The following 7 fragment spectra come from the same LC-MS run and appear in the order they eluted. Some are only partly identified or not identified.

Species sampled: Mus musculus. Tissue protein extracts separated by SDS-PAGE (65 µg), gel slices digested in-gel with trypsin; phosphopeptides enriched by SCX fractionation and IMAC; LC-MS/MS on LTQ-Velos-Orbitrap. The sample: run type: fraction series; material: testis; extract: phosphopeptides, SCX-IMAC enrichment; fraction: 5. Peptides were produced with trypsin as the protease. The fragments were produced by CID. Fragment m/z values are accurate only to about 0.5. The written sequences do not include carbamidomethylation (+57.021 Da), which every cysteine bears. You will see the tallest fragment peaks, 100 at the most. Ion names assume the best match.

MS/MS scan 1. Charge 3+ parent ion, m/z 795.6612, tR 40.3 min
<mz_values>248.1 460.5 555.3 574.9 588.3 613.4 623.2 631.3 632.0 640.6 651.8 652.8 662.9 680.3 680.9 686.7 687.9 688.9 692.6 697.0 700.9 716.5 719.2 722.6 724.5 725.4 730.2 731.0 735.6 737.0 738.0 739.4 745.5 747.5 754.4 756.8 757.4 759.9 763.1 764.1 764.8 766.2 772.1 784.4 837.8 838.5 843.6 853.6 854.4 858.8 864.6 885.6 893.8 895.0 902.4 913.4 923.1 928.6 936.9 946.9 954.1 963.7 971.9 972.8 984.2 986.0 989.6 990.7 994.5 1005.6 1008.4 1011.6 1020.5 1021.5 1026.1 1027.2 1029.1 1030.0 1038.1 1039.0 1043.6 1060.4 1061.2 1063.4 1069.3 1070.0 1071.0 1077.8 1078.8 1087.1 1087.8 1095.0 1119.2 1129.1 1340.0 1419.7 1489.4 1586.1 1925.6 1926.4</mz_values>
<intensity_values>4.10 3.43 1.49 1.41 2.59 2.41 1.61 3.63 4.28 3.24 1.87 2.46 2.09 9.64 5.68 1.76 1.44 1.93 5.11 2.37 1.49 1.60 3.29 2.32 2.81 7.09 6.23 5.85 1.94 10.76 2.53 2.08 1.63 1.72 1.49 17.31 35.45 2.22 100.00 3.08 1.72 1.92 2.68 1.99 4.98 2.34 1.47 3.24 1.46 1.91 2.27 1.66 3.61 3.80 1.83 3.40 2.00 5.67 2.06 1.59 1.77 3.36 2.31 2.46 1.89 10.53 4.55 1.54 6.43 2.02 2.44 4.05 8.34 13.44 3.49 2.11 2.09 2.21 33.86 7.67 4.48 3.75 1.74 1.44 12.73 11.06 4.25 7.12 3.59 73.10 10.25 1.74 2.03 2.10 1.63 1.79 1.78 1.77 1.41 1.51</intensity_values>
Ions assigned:
m/z 248.1: y2
m/z 588.3: y5
m/z 613.4: b6-H3PO4
m/z 631.3: y12-H3PO4^2
m/z 662.9: b13-H3PO4^2
m/z 680.3: y12^2
m/z 737.0: y13^2
m/z 756.8: y20-H2O^3
m/z 763.1: p-H3PO4^3
m/z 837.8: y15^2
m/z 853.6: y16-H3PO4^2
m/z 864.6: y7
m/z 913.4: b8
m/z 928.6: b9-H3PO4
m/z 936.9: y17-H3PO4^2
m/z 986.0: y17^2
m/z 994.5: y18-H3PO4^2
m/z 1008.4: b9-H2O
m/z 1020.5: b19-H3PO4^2
m/z 1038.1: y19-H3PO4^2
m/z 1043.6: y18^2
m/z 1069.3: b19^2
m/z 1087.1: y19^2
Peptide call: VISDS(+79.97)ESDIGGS(+79.97)DVEFKPDTK
Match confidence: 0.98

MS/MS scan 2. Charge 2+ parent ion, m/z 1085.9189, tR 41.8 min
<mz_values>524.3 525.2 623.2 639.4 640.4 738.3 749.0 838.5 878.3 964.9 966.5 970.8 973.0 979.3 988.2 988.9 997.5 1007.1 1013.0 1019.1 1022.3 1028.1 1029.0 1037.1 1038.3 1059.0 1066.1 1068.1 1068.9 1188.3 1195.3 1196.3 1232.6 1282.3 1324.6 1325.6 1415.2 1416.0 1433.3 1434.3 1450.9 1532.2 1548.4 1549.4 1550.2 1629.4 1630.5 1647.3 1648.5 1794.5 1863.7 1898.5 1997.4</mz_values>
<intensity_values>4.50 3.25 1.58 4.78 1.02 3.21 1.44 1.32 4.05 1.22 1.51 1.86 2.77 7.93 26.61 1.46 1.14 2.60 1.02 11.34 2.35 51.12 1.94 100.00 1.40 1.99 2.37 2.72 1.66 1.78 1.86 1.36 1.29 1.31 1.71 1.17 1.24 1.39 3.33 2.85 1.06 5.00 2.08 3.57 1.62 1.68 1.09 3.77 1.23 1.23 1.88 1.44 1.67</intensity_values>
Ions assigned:
m/z 524.3: y4
m/z 639.4: y5
m/z 640.4: y5 M+1
m/z 738.3: y6
m/z 749.0: b7-H3PO4
m/z 878.3: b8-H3PO4
m/z 979.3: b9-H3PO4
m/z 1037.1: p-H3PO4^2
m/z 1433.3: b12
m/z 1532.2: b13
m/z 1548.4: y13
m/z 1549.4: b14-H3PO4
m/z 1550.2: b14-H3PO4 M+1
m/z 1647.3: b14
m/z 1648.5: b14 M+1
Peptide call: (-17.03)-QTRSS(+79.97)GS(+79.97)ETEQVVDFSDR
Match confidence: 0.40
Other contenders: (-17.03)-QTRS(+79.97)SGS(+79.97)ETEQVVDFSDR (0.30); (-17.03)-QT(+79.97)RSSGS(+79.97)ETEQVVDFSDR (0.20)
Too few site-determining ions to place the modification firmly.

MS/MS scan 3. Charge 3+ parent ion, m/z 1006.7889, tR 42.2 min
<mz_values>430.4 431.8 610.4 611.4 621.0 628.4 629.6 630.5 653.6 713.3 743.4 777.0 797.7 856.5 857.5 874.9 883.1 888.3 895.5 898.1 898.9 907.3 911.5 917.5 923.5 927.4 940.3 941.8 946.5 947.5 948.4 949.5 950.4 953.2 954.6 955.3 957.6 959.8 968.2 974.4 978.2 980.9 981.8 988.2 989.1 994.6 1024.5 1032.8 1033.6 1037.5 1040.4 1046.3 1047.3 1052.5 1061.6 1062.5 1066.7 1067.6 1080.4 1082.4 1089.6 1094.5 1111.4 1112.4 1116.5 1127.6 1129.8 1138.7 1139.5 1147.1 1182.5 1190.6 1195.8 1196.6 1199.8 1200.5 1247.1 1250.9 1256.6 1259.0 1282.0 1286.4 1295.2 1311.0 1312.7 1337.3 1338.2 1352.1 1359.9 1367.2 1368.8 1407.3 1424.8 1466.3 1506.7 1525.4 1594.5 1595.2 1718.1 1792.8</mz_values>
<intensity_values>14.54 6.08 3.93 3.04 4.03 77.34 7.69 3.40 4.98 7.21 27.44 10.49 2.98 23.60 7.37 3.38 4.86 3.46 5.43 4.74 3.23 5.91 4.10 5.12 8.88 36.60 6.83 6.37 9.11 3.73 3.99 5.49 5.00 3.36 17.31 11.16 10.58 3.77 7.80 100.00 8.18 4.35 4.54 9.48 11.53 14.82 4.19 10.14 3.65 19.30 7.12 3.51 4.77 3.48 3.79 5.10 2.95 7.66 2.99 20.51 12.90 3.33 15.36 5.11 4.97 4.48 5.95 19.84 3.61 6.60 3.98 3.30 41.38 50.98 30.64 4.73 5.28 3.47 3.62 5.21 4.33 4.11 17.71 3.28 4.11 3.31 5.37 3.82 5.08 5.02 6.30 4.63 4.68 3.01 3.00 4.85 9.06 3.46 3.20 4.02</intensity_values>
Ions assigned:
m/z 430.4: y4
m/z 610.4: y6-H2O
m/z 628.4: y6
m/z 629.6: y6 M+1
m/z 743.4: y7
m/z 777.0: y15^2
m/z 856.5: y8
m/z 857.5: y8 M+1
m/z 927.4: y9
m/z 946.5: b17^2
m/z 954.6: y18^2
m/z 974.4: p-H3PO4^3
m/z 1032.8: b20-H3PO4^2
m/z 1037.5: b19-H2O^2
m/z 1040.4: y10
m/z 1067.6: y20^2
m/z 1082.4: b20^2
m/z 1089.6: b21-H3PO4^2
m/z 1111.4: b10
m/z 1112.4: b10 M+1
m/z 1127.6: y11
m/z 1138.7: b21^2
m/z 1147.1: b22-H3PO4^2
m/z 1195.8: b23-H3PO4^2 or b22^2
m/z 1199.8: y22^2
m/z 1256.6: y12
m/z 1295.2: b24^2
m/z 1594.5: b14
Peptide call: AVEGPS(+79.97)PS(+79.97)PEPEEKPAESLAIDPTPGTR
Match confidence: 0.99

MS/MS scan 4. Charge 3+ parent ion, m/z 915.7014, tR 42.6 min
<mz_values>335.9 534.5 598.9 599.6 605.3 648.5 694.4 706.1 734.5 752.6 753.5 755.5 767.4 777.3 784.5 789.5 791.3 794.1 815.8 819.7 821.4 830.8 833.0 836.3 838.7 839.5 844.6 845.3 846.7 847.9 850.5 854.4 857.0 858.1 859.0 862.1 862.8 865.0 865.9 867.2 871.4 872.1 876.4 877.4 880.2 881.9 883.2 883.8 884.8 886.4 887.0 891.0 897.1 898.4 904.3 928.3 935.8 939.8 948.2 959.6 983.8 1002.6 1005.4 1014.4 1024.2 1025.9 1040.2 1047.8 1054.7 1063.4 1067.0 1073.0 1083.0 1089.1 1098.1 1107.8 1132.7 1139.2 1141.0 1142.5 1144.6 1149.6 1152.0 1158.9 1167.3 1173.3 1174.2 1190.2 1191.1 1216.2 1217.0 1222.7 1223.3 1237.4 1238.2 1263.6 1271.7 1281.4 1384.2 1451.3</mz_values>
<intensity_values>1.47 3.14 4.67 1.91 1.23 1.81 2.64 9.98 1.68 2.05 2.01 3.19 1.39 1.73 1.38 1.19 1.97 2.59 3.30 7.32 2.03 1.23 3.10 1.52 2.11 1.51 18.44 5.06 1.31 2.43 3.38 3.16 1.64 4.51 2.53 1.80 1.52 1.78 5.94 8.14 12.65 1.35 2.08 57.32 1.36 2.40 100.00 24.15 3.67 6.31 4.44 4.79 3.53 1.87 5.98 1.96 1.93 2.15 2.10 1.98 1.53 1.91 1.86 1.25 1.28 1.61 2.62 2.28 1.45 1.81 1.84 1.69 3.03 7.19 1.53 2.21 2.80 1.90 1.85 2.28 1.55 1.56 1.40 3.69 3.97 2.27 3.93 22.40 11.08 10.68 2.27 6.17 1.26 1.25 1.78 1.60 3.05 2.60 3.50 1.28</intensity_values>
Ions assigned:
m/z 598.9: y10^2
m/z 706.1: y12^2
m/z 752.6: y6
m/z 819.7: y14^2
m/z 867.2: y7
m/z 883.2: p-H3PO4^3
m/z 883.8: y15^2 or b15^2
m/z 1040.2: y18-H3PO4^2
m/z 1089.1: y18^2
m/z 1132.7: y19^2
m/z 1216.2: y20^2
m/z 1237.4: b11-H3PO4
Peptide call: GQES(+79.97)SS(+79.97)DQEQVDVESIDFSKENK
Match confidence: 0.65
Other contenders: GQESS(+79.97)S(+79.97)DQEQVDVESIDFSKENK (0.25); GQES(+79.97)S(+79.97)SDQEQVDVESIDFSKENK (0.10)
Too few site-determining ions to place the modification firmly.

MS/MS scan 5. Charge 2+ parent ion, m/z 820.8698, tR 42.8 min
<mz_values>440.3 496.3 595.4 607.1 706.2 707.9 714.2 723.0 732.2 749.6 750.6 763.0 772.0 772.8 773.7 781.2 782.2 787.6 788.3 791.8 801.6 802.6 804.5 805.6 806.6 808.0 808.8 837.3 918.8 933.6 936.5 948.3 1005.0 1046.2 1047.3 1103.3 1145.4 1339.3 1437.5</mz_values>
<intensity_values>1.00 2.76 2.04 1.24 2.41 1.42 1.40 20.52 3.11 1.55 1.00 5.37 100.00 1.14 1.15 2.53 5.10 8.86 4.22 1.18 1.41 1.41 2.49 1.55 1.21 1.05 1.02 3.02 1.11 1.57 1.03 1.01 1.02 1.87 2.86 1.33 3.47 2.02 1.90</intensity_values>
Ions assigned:
m/z 440.3: b4-H3PO4
m/z 496.3: y4
m/z 595.4: y5
m/z 607.1: b5-H3PO4
m/z 706.2: b6-H3PO4
m/z 772.0: p-H3PO4^2
m/z 837.3: y7
m/z 1047.3: b9-H3PO4
m/z 1145.4: b9
Peptide call: TRS(+79.97)LS(+79.97)VEIVYEGK
Match confidence: 0.60
Other contenders: T(+79.97)RSLS(+79.97)VEIVYEGK (0.35)
Too few site-determining ions to place the modification firmly.

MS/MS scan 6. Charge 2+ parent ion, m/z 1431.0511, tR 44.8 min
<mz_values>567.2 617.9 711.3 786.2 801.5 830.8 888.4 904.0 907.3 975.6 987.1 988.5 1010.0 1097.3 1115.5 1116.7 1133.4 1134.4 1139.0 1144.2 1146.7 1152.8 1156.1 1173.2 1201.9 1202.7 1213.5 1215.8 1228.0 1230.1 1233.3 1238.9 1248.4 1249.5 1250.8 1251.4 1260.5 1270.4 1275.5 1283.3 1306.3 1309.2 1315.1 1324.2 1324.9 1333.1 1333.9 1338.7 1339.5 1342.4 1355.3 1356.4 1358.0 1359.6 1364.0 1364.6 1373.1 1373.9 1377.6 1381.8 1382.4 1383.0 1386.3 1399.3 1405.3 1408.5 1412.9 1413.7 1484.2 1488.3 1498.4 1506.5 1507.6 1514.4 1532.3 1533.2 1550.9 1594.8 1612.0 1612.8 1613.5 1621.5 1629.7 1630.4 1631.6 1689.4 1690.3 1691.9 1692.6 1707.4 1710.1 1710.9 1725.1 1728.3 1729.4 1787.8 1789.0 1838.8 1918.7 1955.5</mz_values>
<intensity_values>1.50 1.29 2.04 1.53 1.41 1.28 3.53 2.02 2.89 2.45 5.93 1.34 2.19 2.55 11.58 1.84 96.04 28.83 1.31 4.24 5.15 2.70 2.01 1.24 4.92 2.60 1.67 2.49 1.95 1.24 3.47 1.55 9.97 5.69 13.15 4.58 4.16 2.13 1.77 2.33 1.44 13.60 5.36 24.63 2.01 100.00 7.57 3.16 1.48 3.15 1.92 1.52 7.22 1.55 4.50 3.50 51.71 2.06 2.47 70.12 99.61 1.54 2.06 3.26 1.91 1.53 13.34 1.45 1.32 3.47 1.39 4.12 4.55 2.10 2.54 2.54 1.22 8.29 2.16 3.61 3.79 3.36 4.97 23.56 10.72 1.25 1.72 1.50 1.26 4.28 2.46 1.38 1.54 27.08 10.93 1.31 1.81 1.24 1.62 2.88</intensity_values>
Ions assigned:
m/z 888.4: b8-H2O
m/z 975.6: b9-H3PO4
m/z 1115.5: y10-H2O
m/z 1133.4: y10
m/z 1134.4: y10 M+1
m/z 1248.4: y11
m/z 1249.5: y11 M+1
m/z 1250.8: y21-H2O^2 or y21-NH3^2
m/z 1309.2: b23-H3PO4^2
m/z 1324.2: y22^2
m/z 1377.6: y12
m/z 1382.4: p-H3PO4^2
m/z 1386.3: b12-H3PO4
m/z 1488.3: y13-H2O
m/z 1506.5: y13
m/z 1507.6: y13 M+1
m/z 1613.5: b13
m/z 1621.5: y14
m/z 1630.4: b14-H3PO4
m/z 1631.6: b14-H3PO4 M+1
m/z 1728.3: b14
m/z 1729.4: b14 M+1
m/z 1955.5: y16
Peptide call: TLEQLSSFS(+79.97)S(+79.97)DEEDPGSCGHDIYK
Match confidence: 0.35
Other contenders: TLEQLS(+79.97)SFSS(+79.97)DEEDPGSCGHDIYK (0.30); TLEQLSS(+79.97)FSS(+79.97)DEEDPGSCGHDIYK (0.15); TLEQLS(+79.97)SFS(+79.97)SDEEDPGSCGHDIYK (0.10)
Too few site-determining ions to place the modification firmly.

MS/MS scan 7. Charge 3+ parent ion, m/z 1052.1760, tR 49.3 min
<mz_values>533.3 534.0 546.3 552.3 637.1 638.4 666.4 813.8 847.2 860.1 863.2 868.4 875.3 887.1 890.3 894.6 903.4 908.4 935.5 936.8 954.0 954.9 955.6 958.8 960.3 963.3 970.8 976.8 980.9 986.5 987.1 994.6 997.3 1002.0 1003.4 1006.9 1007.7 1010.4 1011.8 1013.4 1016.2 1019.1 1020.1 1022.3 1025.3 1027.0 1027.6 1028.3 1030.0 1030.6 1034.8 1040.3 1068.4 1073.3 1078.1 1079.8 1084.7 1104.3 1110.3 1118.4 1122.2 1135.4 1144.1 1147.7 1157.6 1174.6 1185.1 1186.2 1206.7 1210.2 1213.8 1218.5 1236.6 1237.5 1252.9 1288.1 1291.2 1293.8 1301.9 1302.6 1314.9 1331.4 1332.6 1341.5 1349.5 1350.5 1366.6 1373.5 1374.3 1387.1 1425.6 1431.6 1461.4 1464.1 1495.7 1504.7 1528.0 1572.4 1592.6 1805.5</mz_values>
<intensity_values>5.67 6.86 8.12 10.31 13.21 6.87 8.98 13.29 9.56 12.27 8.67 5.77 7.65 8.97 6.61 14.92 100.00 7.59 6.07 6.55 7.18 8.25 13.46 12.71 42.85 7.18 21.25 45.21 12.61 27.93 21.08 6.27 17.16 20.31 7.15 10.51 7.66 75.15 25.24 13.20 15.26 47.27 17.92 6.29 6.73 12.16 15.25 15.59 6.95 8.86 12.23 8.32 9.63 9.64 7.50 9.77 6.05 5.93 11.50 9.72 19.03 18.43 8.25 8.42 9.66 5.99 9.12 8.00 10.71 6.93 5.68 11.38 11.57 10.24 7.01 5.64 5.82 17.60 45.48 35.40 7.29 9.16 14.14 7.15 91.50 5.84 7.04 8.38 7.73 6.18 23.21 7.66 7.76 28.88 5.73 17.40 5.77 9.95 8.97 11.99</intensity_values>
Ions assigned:
m/z 552.3: b5
m/z 637.1: y6
m/z 875.3: b17-H2O^2
m/z 903.4: y17^2
m/z 935.5: b9
m/z 960.3: y18^2
m/z 997.3: y9
m/z 1010.4: y19^2
m/z 1027.0: b20-H2O^2
m/z 1079.8: b21^2
m/z 1110.3: y21^2
m/z 1118.4: b11-NH3
m/z 1135.4: b11
m/z 1174.6: y22^2
m/z 1210.2: y23^2
m/z 1218.5: b12-H2O
m/z 1236.6: b12
m/z 1237.5: b12 M+1
m/z 1301.9: y25^2
m/z 1332.6: b13-NH3
m/z 1349.5: b13
m/z 1350.5: b13 M+1
m/z 1425.6: b27^2
m/z 1464.1: y28^2
m/z 1495.7: b29-H2O^2
m/z 1504.7: b29^2
m/z 1805.5: y17
Peptide call: NLPVQPSAQTVTLPTGYSSESCSLSNMASK
Match confidence: 0.90